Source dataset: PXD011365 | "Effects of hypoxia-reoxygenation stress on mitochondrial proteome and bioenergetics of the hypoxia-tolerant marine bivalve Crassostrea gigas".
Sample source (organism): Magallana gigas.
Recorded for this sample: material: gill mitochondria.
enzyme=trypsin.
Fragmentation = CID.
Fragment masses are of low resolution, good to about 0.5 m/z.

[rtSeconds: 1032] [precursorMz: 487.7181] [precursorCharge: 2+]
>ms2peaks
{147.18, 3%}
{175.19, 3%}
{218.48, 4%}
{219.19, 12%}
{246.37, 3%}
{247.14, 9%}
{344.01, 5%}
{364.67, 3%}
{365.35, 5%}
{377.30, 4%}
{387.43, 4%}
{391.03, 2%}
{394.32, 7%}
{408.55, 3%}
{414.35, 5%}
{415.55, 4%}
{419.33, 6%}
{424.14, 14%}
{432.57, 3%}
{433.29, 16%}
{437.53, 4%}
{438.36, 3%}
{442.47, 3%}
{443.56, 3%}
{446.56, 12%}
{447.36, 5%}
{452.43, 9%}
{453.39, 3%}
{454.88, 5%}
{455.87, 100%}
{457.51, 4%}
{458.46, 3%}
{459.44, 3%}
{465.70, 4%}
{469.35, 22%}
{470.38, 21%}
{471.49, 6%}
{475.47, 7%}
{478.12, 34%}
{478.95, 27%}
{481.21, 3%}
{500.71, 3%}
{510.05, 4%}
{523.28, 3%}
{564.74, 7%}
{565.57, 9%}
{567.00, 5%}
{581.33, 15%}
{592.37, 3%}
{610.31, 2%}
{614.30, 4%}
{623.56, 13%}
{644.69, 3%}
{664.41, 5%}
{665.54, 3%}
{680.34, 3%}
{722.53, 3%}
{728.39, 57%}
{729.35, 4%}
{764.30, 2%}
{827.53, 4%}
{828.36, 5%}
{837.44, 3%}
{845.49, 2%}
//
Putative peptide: M(ox)VM(ox)ESFAK (firm)
Modifications: oxidation on M1 and oxidation on M3
Molecular formula: C41H67N9O14S2
Calculated mass: 973.4249 Da
Mass error: -3.3 ppm
Share of listed intensity explained: 24%
Bond coverage: 6 of 7
Fragment matches:
m/z 728.39: y6
m/z 581.33: y5
m/z 219.19: a2
m/z 452.43: y4
m/z 247.14: b2
m/z 394.32: b3
m/z 828.36: b7
m/z 365.35: y3
m/z 827.53: y7
m/z 147.18: y1
m/z 523.28: b4
m/z 453.39: y4 13C
m/z 610.31: b5